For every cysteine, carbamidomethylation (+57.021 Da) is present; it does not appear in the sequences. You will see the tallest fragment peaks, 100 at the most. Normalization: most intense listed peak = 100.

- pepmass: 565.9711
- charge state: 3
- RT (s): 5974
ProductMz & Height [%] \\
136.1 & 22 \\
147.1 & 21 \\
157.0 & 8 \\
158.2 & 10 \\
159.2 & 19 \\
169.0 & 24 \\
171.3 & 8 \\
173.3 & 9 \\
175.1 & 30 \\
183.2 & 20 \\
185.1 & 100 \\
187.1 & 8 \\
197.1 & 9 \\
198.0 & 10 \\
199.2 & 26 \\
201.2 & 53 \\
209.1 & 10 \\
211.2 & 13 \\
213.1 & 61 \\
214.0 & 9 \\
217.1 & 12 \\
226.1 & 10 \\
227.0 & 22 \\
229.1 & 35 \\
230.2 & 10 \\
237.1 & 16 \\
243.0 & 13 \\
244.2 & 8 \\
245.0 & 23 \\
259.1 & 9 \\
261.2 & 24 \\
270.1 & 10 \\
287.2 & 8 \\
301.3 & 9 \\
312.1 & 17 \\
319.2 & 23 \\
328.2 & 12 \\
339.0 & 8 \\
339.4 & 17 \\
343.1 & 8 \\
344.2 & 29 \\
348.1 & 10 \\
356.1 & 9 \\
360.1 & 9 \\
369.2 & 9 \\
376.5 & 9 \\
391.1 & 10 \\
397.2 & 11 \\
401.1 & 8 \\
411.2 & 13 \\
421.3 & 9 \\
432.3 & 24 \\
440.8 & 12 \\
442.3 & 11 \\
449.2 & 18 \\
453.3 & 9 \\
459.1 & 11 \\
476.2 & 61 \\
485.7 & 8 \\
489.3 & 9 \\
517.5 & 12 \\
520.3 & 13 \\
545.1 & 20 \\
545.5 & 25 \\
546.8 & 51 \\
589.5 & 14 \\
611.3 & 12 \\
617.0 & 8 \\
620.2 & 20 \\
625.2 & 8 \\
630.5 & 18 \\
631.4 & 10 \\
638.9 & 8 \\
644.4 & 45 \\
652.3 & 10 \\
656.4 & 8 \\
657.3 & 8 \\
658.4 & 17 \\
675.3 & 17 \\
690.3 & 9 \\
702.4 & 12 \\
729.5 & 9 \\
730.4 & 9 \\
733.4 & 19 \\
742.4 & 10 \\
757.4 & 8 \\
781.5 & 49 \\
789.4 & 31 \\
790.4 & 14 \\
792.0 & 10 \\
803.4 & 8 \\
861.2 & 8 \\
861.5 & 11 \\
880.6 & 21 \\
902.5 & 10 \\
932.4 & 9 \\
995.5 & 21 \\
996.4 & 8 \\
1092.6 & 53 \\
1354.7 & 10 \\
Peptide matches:
* IVEDFPDVHVLLGSR [high, 99%]
PTMs: none; Theoretical neutral mass: 1694.8992 Da; Precursor error: -4.5 ppm; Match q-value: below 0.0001; Source protein: Protochlorophyllide reductase (AB1Y20_003779, A0AB34J667); Observed mass: 1694.891 Da; Residues whose order the peaks leave open: V10-L11, G13-S14
Explained peaks: 175.1 = y1, 319.2 = y3, 432.3 = y4, 644.4 = y6, 781.5 = y7, 880.6 = y8, 440.8 = y8++, 995.5 = y9, 1092.6 = y10, 546.8 = y10++, 1354.7 = y12, 742.4 = y13++, 792.0 = y14++, 213.1 = b2, 229.1 = b4++, 185.1 = a2, 996.4 = y9 isotope

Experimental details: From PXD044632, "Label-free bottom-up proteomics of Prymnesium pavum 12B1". Species sampled: Prymnesium parvum. Recorded for this sample: strain: 12B1; material: lyophilized cell pellet; extract: tryptic peptides (urea/SDS lysate). Cleaved with trypsin. Data were collected with HCD fragmentation on Orbitrap Fusion. The fragment scans are low resolution (about ±0.5 m/z).